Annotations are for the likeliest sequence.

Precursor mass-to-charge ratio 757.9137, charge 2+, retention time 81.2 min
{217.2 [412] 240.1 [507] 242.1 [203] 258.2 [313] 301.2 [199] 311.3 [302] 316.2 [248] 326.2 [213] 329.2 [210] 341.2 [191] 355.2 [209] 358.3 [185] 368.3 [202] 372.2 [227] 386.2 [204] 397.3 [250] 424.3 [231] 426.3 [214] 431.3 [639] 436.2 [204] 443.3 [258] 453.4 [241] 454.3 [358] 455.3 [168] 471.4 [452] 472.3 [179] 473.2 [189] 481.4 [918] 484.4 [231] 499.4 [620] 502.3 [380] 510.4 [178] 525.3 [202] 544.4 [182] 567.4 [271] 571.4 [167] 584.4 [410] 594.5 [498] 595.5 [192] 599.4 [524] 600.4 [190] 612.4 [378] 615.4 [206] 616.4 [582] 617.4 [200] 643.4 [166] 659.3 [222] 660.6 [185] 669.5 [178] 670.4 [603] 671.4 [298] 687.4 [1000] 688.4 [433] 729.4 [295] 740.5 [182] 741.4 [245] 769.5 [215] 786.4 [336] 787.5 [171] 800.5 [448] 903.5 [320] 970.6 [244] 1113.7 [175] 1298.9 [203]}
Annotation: [(217.2, "y2+ +VV"), (473.2, "y5+ +ANA"), (659.3, "y7+ +AD"), (903.5, "y9+ +PF"), (258.2, "b3+ +GSL"), (329.2, "b4+ +A"), (386.2, "b5+ +G"), (499.4, "b6+ +L"), (612.4, "b7+ +L"), (1113.7, "b12+"), (571.4, "y6-NH3+"), (240.1, "b3-H2O+"), (311.3, "b4-H2O+"), (368.3, "b5-H2O+"), (481.4, "b6-H2O+"), (594.5, "b7-H2O+"), (301.2, "a4+"), (358.3, "a5+"), (471.4, "a6+"), (584.4, "a7+"), (595.5, "b7-H2O+ isotope")]
First choice: GSLAGLLPFADANAVV (confidence 0.99)
PTMs: none
Calculated monoisotopic mass: 1513.8140 Da
Explained intensity: 36%
Backbone bonds with an ion: 9 of 15
Neutral mass: 1513.813 Da

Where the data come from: Source species: Arabidopsis thaliana. Experimental condition: genotype: DCS4 overexpression (Flag tag); treatment: immunoprecipitation bait DCS4 (Flag tag). The peptides come from proteins digested with trypsin. MS/MS on Orbitrap Fusion, fragmentation by HCD. Fragments were measured at unit resolution, so match them within 0.5 m/z.